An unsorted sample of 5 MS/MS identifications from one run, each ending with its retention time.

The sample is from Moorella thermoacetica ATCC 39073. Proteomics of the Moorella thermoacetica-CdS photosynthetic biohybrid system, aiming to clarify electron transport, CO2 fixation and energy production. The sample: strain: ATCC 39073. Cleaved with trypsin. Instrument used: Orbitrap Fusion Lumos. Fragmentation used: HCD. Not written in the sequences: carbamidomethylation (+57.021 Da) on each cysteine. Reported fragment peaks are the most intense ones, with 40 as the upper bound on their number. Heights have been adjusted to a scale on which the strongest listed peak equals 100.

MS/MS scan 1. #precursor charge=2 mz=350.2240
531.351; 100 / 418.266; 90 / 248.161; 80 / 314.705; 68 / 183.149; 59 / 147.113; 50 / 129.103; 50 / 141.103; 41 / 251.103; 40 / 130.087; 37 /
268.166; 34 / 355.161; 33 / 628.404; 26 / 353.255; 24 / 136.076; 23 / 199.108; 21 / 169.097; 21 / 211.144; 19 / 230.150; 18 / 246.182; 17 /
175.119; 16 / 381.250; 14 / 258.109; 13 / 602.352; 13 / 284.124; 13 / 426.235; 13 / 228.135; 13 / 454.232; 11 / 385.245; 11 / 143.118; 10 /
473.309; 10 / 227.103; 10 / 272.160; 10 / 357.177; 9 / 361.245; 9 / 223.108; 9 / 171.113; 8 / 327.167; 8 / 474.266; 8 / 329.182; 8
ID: APLGITK (99%)
Ions assigned:
m/z 129.103: y1-H2O+
m/z 130.087: y1-NH3+
m/z 141.103: a2+
m/z 143.118: int LG-CO
m/z 147.113: y1+
m/z 169.097: b2+
m/z 171.113: int LG
m/z 183.149: int PL-CO
m/z 211.144: int PL
m/z 230.150: y2-H2O+
m/z 248.161: y2+
m/z 268.166: int PLG
m/z 272.160: int GIT
m/z 314.705: y6++
m/z 361.245: y3+
m/z 381.250: int PLGI
m/z 385.245: int LGIT
m/z 418.266: y4+
m/z 531.351: y5+
m/z 628.404: y6+
Elution time: 19.7 minutes

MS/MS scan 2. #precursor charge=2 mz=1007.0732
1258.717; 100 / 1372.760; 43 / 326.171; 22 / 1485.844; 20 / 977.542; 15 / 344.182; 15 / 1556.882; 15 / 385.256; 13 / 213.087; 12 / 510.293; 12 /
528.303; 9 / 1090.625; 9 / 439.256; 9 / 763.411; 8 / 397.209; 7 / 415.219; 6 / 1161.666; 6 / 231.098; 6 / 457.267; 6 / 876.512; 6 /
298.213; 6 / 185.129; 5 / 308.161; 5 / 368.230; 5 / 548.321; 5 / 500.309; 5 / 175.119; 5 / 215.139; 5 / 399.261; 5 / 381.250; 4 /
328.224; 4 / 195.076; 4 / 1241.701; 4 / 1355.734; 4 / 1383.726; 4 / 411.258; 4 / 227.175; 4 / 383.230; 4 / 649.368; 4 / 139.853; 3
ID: ETLLALNPALTINTYPLR (99%)
Ions assigned:
m/z 175.119: y1+
m/z 185.129: int LA
m/z 213.087: b2-H2O+
m/z 215.139: int TL
m/z 227.175: int LL
m/z 231.098: b2+
m/z 298.213: int LLA
m/z 326.171: b3-H2O+
m/z 328.224: int TLL
m/z 344.182: b3+
m/z 368.230: y3-NH3+
m/z 383.230: int PALT
m/z 385.256: y3+
m/z 399.261: int TLLA
m/z 439.256: b4-H2O+
m/z 457.267: b4+
m/z 500.309: a5+
m/z 510.293: b5-H2O+
m/z 528.303: b5+
m/z 548.321: y4+
m/z 649.368: y5+
m/z 763.411: y6+
m/z 977.542: y8+
m/z 1090.625: y9+
m/z 1161.666: y10+
m/z 1241.701: y11-NH3+
m/z 1258.717: y11+
m/z 1355.734: y12-NH3+
m/z 1372.760: y12+
m/z 1485.844: y13+
m/z 1556.882: y14+
Elution time: 104.8 minutes

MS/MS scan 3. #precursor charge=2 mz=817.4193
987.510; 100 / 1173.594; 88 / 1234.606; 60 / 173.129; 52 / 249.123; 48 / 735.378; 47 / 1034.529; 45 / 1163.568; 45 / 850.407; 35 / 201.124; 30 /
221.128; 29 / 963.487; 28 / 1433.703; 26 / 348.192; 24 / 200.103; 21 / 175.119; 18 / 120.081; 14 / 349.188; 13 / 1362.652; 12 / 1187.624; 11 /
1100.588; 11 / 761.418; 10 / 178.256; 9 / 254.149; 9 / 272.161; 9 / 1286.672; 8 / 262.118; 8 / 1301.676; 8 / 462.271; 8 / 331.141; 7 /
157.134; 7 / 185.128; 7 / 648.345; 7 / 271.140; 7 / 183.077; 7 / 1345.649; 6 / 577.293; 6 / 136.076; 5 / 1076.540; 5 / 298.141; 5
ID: TVAQAEALDSWLSSR (90%)
Ions assigned:
m/z 173.129: a2+
m/z 175.119: y1+
m/z 200.103: int AQ
m/z 201.124: b2+
m/z 254.149: b3-H2O+
m/z 271.140: int AQA
m/z 272.161: b3+
m/z 462.271: y4+
m/z 648.345: y5+
m/z 735.378: y6+
m/z 850.407: y7+
m/z 963.487: y8+
m/z 1034.529: y9+
m/z 1163.568: y10+
m/z 1234.606: y11+
m/z 1345.649: y12-NH3+
m/z 1362.652: y12+
m/z 1433.703: y13+
Further peaks fit a co-eluting peptide: ALFNSLPEALATTER (2+, m/z 816.93): b2+ 185.128, y5+ 577.293, y7+ 761.418, y9+ 987.510, y10+ 1100.588, y11+ 1187.624, y12+ 1301.676
Elution time: 90.2 minutes

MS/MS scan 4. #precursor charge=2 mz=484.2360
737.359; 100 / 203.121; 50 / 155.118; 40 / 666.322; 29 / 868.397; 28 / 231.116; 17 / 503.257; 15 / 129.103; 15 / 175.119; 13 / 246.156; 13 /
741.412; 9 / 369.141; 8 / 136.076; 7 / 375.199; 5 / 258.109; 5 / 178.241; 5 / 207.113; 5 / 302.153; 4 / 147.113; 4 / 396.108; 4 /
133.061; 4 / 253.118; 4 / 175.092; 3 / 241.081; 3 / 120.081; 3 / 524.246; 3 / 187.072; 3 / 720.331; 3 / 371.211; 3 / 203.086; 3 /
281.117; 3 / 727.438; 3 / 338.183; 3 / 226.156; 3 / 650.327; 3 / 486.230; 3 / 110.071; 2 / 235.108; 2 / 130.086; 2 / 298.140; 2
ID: VMAYQEAR (99%)
Ions assigned:
m/z 136.076: Imm-Y
m/z 175.092: int MA-CO
m/z 175.119: y1+
m/z 203.086: int MA
m/z 203.121: a2+
m/z 207.113: int AY-CO
m/z 231.116: b2+
m/z 235.108: int AY
m/z 246.156: y2+
m/z 258.109: int QE
m/z 302.153: b3+
m/z 375.199: y3+
m/z 486.230: y4-NH3+
m/z 503.257: y4+
m/z 666.322: y5+
m/z 720.331: y6-NH3+
m/z 737.359: y6+
m/z 868.397: y7+
Elution time: 18.9 minutes

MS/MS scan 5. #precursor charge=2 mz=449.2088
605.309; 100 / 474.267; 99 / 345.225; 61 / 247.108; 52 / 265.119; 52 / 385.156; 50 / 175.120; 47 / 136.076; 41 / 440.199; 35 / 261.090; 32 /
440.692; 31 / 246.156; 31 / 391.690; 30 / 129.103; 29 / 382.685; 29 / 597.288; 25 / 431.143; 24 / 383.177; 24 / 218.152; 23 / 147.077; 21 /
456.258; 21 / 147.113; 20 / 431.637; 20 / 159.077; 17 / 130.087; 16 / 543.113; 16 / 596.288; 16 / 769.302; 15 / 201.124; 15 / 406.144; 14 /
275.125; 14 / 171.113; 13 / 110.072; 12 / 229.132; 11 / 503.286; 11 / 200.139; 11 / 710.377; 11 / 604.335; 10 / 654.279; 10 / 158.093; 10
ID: EYMEVAR (99%)
Ions assigned:
m/z 136.076: Imm-Y
m/z 158.093: y1-NH3+
m/z 171.113: int VA
m/z 175.120: y1+
m/z 229.132: y2-NH3+
m/z 246.156: y2+
m/z 261.090: int ME
m/z 265.119: a2+
m/z 345.225: y3+
m/z 406.144: b3-H2O+
m/z 456.258: y4-H2O+
m/z 474.267: y4+
m/z 605.309: y5+
Elution time: 25.0 minutes